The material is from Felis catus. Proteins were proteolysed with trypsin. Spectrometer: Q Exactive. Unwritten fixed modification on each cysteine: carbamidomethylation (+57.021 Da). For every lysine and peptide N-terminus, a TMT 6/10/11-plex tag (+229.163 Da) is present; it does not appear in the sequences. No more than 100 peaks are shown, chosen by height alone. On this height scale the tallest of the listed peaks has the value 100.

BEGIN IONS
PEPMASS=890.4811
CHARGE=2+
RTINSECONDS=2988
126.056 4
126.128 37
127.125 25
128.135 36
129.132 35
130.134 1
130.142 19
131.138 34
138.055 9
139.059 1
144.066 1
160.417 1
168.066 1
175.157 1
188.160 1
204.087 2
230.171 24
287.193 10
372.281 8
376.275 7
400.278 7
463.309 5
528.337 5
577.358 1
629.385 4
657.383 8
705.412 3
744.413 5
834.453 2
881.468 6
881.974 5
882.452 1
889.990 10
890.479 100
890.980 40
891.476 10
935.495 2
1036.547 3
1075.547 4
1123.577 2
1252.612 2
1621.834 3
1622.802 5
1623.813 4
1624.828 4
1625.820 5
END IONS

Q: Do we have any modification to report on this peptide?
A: No, none.

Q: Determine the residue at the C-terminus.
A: Lysine (K)

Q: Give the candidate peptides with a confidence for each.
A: GIQESTTEQNSK
Estimated probability: 0.99

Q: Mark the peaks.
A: tag reporter at 126.128; tag reporter at 127.125; tag reporter at 128.135; tag reporter at 129.132; tag reporter at 130.134; tag reporter at 130.142; tag reporter at 131.138; intact tag at 230.171; b(1) at 287.193; a(2) at 372.281; y(1) at 376.275; b(2) at 400.278; y(2) at 463.309; b(3) at 528.337; y(3) at 577.358; a(4) at 629.385; b(4) at 657.383; y(4) at 705.412; b(5) at 744.413; y(5) at 834.453; precursor-H2O^2 at 881.468; precursor-H2O^2 13C at 881.974; precursor^2 at 890.479; precursor^2 13C at 890.980; precursor^2 13C2 at 891.476; y(6) at 935.495; y(7) at 1036.547; b(8) at 1075.547; y(8) at 1123.577; y(9) at 1252.612

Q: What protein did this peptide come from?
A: Ig kappa chain (A0A291NH26), residues 184 to 195; the same sequence is also encoded elsewhere (other genes: 37).

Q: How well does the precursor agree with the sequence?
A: Theoretical m/z = 890.4781, thus error = +3.4 ppm.

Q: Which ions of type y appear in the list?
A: y1, y2, y3, y4, y5, y6, y7, y8 and y9.

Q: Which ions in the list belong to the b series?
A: b1, b2, b3, b4, b5 and b8.